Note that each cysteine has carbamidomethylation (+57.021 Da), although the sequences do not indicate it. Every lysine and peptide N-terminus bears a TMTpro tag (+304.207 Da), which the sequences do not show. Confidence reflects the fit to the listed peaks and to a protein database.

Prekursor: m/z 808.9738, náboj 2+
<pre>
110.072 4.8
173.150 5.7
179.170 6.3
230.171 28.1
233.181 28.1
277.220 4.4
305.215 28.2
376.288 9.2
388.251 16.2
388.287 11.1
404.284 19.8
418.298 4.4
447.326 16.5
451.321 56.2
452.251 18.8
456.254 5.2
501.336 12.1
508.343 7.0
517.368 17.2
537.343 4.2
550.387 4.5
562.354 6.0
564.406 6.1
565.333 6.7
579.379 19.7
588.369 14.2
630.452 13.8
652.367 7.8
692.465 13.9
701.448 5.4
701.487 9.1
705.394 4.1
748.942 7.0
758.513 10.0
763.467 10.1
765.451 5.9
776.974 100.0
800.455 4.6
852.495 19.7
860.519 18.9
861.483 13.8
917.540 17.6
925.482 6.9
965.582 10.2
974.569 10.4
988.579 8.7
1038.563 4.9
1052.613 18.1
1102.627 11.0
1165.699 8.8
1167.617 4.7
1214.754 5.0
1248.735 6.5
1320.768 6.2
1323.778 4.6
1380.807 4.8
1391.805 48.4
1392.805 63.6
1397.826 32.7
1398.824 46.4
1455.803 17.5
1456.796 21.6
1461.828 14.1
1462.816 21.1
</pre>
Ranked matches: {"M[Oxidation]ISLCLQK": "firm"}
Modified residues: oxidation on M1
Precursor error: +2.7 ppm
Explained intensity: 41%
Cleavages seen: 7 of 7
Protein match: Serine/threonine-protein kinase OSR1 (OXSR1, O95747)
Location: 267-274
Species: Homo sapiens
Order not shown by the fragments: none
Assignments: 776.974 (precursor-CH4SO 2+) | 451.321 (y1) | 305.215 (whole tag) | 579.379 (y2) | 852.495 (y4) | 452.251 (b1) | 1052.613 (y6) | 588.369 (b3-CH4SO) | 692.465 (y3) | 861.483 (b5-CH4SO) | 501.336 (b2-CH4SO) | 1102.627 (b7-CH4SO) | 974.569 (b6-CH4SO) | 965.582 (y5) | 1165.699 (y7) | 652.367 (b3) | 925.482 (b5) | 565.333 (b2) | 562.354 (y2-NH3) | 765.451 (b4) | 701.448 (b4-CH4SO) | 1038.563 (b6) | 800.455 (precursor-NH3 2+) | 537.343 (a2)

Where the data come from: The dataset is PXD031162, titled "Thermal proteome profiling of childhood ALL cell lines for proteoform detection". Sample: Homo sapiens. Experimental condition: material: cells; health: childhood B cell precursor acute lymphoblastic leukemia; extract: soluble protein after heat treatment; fraction: 57. The peptides result from digestion with trypsin. Instrument: Q Exactive HF, HCD.